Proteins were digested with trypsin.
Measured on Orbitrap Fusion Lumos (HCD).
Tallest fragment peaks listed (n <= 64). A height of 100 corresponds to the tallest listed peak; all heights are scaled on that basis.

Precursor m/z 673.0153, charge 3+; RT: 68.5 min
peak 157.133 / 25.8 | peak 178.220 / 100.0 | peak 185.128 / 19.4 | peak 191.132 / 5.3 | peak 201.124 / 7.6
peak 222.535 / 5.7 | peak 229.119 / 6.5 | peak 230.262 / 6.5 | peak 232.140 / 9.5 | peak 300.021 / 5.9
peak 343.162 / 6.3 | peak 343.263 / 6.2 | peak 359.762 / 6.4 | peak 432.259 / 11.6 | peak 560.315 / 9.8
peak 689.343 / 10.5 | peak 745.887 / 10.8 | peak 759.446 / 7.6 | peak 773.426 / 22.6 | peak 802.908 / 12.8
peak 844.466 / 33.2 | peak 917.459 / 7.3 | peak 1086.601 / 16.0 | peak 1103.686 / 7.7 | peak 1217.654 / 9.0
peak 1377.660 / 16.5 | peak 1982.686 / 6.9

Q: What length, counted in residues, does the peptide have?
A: 17 residues in total.

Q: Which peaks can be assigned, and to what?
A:
844.47: y8+
157.13: a2+
773.43: y7+
185.13: b2+
1377.66: y11+
1086.60: y9+
802.91: y13++
432.26: y4+
745.89: y12++
689.34: y11++
560.32: y5+
232.14: y2+
1217.65: y10+
201.12: int SI
229.12: int VE
343.16: int VEN

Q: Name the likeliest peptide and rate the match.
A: ALVENLC[+57.0215]MK[+114.0429]AVNQSIGR (firm, 99%)

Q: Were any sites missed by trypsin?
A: No, none.

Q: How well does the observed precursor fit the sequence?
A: Calculated m/z 673.0154 implies an error of -0.2 ppm.

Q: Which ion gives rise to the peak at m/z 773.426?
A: The peak at m/z 773.426 belongs to y7+, i.e. the last 7 residues (VNQSIGR), charge 1+.

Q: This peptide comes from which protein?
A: Putative ATP-dependent DNA helicase DDX12 (DDX12P, Q92771), residues 850 to 866 (not unique: other genes encoding it, 2).